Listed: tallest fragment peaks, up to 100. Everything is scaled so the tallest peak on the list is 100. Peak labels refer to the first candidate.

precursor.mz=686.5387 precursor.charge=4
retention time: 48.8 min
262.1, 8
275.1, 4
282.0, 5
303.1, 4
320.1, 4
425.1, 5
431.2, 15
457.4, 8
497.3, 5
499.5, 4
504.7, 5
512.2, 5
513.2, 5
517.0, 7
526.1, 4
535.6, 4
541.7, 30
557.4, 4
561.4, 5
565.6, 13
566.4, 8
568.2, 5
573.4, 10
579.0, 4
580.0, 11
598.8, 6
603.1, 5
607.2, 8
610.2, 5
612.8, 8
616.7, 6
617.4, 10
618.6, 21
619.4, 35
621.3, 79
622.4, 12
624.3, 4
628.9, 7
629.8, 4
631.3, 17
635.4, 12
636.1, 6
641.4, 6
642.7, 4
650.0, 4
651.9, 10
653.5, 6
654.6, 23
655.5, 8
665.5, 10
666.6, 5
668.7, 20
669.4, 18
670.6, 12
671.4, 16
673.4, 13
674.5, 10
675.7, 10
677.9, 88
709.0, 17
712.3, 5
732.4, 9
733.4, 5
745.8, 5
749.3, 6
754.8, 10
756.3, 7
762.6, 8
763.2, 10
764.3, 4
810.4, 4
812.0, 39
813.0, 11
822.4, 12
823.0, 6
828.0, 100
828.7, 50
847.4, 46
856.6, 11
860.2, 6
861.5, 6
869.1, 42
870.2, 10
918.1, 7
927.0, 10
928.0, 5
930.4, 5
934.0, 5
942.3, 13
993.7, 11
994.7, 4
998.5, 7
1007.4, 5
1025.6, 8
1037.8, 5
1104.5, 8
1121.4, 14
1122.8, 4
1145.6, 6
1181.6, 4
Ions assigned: 541.7 = y14^3, 631.3 = y6, 763.2 = y13^2, 812.0 = y14^2, 822.4 = b8, 847.4 = y22^3, 869.1 = y15^2, 1025.6 = y9, 1104.5 = b10-17
Sequences that fit: {"FGPTC[Carbamidomethyl]SGDK[Carbamidomethyl]NPC[Carbamidomethyl]EPNPC[Carbamidomethyl]HGAAPC[Carbamidomethyl]R": "doubtful", "[Carbamidomethyl]-FGPTC[Carbamidomethyl]SGDKNPC[Carbamidomethyl]EPNPC[Carbamidomethyl]HGAAPC[Carbamidomethyl]R": "doubtful", "FGPTC[Carbamidomethyl]SGD[Carbamidomethyl]KNPC[Carbamidomethyl]EPNPC[Carbamidomethyl]HGAAPC[Carbamidomethyl]R": "doubtful"}
The site of the modification is ambiguous.
Measured neutral mass: 2742.126 Da

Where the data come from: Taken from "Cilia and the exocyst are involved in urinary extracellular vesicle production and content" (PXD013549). The sample comes from Canis lupus familiaris. Sample details: strain: MDCK; material: extracellular vesicles from conditioned medium; medium: MEM with 5% exosome-depleted FBS; extract: ultracentrifugation pellet, tryptic digest. Digestion of the proteins employed trypsin. The experiment used LTQ Orbitrap Elite as its mass spectrometer. Fragment m/z values are accurate only to about 0.5.